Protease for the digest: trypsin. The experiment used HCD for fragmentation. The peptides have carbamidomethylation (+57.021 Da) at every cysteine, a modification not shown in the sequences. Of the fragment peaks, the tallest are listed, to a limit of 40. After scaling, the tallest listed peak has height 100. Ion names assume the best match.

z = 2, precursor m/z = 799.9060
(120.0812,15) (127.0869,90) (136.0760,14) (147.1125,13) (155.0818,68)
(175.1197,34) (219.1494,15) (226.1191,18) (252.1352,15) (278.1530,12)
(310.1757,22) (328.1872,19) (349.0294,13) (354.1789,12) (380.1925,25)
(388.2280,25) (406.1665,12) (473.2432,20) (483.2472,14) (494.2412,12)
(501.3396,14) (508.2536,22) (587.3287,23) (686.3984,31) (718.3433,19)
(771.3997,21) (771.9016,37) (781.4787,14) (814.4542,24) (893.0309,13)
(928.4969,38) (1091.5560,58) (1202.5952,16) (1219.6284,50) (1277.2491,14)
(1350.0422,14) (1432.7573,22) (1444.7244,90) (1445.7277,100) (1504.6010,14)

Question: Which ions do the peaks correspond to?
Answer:
127.0869 → a2
136.0760 → immonium Y
155.0818 → b2
175.1197 → y1
226.1191 → internal PQ
252.1352 → b3
354.1789 → internal PQQ
380.1925 → b4
388.2280 → y4
508.2536 → b5
587.3287 → y6
686.3984 → y7
771.3997 → y14^2+
771.9016 → y14^2+ isotope
814.4542 → y8
928.4969 → y9
1091.5560 → y10
1202.5952 → y11-17
1219.6284 → y11
1444.7244 → y13
1445.7277 → y13 isotope

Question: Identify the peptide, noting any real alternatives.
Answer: GPPQQYNQVAQGGVR 99%

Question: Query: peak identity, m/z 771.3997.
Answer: m/z 771.3997 corresponds to y14^2+, i.e. the last 14 residues (PPQQYNQVAQGGVR), charge 2+.

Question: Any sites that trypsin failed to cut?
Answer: Missed sites: 0.

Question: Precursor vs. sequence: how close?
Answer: From the calculated m/z, 799.9053, an error of +0.8 ppm follows.